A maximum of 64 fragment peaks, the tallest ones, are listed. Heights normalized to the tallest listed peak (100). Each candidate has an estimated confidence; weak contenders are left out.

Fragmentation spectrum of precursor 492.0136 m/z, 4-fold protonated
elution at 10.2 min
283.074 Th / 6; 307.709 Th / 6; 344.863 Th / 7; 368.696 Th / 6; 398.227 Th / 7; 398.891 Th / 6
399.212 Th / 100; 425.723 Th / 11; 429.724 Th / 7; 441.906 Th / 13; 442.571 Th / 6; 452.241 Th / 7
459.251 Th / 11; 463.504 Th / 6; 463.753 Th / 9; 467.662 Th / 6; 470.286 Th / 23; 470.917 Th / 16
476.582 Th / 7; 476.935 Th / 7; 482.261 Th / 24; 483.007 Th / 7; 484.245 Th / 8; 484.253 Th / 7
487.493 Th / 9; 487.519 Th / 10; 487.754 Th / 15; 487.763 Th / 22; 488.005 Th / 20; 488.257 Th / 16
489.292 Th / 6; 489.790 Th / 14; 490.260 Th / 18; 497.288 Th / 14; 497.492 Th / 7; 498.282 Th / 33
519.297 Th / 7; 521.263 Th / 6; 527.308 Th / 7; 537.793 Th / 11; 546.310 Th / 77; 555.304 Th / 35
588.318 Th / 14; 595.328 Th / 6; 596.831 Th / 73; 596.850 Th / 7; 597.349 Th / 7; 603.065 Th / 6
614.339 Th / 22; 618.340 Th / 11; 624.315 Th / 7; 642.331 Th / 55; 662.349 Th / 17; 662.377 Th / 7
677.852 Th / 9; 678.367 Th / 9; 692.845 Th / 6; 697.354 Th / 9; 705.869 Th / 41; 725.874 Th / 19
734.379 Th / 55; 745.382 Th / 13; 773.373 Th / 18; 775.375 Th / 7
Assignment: RGGAGVGSMTKIYGGRQRN
ID confidence: strong, 90%
PTMs: none
Molecular formula: C80H137N31O25S
Theoretical neutral mass: 1964.0123 Da
Intensity explained: 71%
Bond coverage: 8 of 18
Species: Mus musculus
Precursor neutral mass: 1964.025 Da
Peaks accounted for:
- 425.723: y7++
- 482.261: y8++
- 546.310: y9++
- 596.831: y10++
- 398.227: y10+++
- 662.349: y11++
- 441.906: y11+++
- 705.869: y12++
- 470.917: y12+++
- 734.379: y13++
- 399.212: b5
- 498.282: b6
- 555.304: b7
- 642.331: b8
- 773.373: b9
- 537.793: y9-NH3++
- 588.318: y10-NH3++
- 697.354: y12-NH3++
- 725.874: y13-NH3++
- 624.315: b8-H2O
- 470.286: a6
- 527.308: a7
- 614.339: a8
- 745.382: a9
- 487.754: p-NH3++++
- 488.005: p-NH3++++ iso1
- 488.257: p-NH3++++ iso2

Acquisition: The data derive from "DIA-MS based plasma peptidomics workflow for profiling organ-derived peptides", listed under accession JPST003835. Source species: Mus musculus. The peptides under study were measured in the absence of a protease digestion step. Spectra from timsTOF HT.